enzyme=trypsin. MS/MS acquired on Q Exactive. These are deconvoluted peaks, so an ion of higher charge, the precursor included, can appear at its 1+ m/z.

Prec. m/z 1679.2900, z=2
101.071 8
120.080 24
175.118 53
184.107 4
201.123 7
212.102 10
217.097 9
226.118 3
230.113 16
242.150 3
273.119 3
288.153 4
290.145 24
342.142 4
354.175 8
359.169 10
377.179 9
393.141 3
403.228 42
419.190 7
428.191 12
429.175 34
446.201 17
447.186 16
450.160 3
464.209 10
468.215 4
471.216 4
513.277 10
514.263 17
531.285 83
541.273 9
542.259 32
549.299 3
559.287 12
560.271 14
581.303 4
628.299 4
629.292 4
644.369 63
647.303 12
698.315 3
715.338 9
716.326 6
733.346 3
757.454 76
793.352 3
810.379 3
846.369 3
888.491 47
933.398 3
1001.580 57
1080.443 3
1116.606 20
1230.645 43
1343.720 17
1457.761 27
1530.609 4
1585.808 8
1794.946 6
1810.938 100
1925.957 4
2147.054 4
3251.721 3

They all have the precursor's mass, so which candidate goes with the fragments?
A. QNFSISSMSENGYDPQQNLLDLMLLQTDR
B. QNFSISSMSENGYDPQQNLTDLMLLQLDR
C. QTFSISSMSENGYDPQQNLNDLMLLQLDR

Select C (QTFSISSMSENGYDPQQNLNDLMLLQLDR). Matching b and y ions: 2 for A, 9 for B and 18 for C.

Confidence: 99%
Peaks accounted for: a1 = 101.07; immonium F = 120.08; y1 = 175.12; internal SI = 201.12; b2-H2O = 212.10; internal PQ = 226.12; b2 = 230.11; internal LQ = 242.15; y2-NH3 = 273.12; internal SIS = 288.15; y2 = 290.15; internal PQQ = 354.18; b3-H2O = 359.17; b3 = 377.18; internal SSMS = 393.14; y3 = 403.23; internal ISSM = 419.19; b4-H2O = 446.20; b4-NH3 = 447.19; internal NGYD = 450.16; b4 = 464.21; internal PQQN = 468.22; y4-H2O = 513.28; y4-NH3 = 514.26; y4 = 531.29; b5-H2O = 559.29; b5-NH3 = 560.27; internal PQQNL = 581.30; y5 = 644.37; b6-NH3 = 647.30; b7-H2O = 733.35; y6 = 757.45; y7 = 888.49; y8 = 1001.58; y9 = 1116.61; y10 = 1230.65; y11 = 1343.72; y12 = 1457.76; b14-NH3 = 1530.61; y13 = 1585.81; y15 = 1810.94; y16 = 1925.96